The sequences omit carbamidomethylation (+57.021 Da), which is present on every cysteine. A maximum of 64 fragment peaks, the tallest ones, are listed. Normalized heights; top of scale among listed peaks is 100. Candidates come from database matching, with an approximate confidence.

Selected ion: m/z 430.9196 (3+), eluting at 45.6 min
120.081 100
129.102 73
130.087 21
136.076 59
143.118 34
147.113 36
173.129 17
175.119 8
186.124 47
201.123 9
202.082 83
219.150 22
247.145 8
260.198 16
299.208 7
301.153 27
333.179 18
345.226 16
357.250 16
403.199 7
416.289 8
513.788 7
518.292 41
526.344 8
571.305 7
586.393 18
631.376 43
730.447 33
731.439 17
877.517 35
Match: ISNVFVIGKGEK (0.99)
Modifications: none | Chemical formula: C59H99N15O17 | Matched intensity: 74% | Source protein: 40S ribosomal protein S4 (TgIb.0120c, A0ABF7PGW4) | Position in protein: 222-233 | Taxon: Toxoplasma gondii | Neutral mass: 1289.737 Da
Labelled peaks:
* 120.081 = Imm-F
* 129.102 = y(1)-H2O
* 130.087 = y(1)-NH3
* 147.113 = y(1)
* 173.129 = a(2)
* 186.124 = internal GK
* 201.123 = b(2)
* 202.082 = internal SN
* 219.150 = internal VF-CO
* 247.145 = internal VF
* 299.208 = internal IGK
* 301.153 = internal SNV
* 333.179 = y(3)
* 518.292 = y(5)
* 631.376 = y(6)
* 730.447 = y(7)
* 877.517 = y(8)

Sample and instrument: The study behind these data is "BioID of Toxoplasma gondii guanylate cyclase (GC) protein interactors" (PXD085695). Sample organism: Toxoplasma gondii RH. Digestion enzyme: trypsin. Instrument of acquisition: Q Exactive.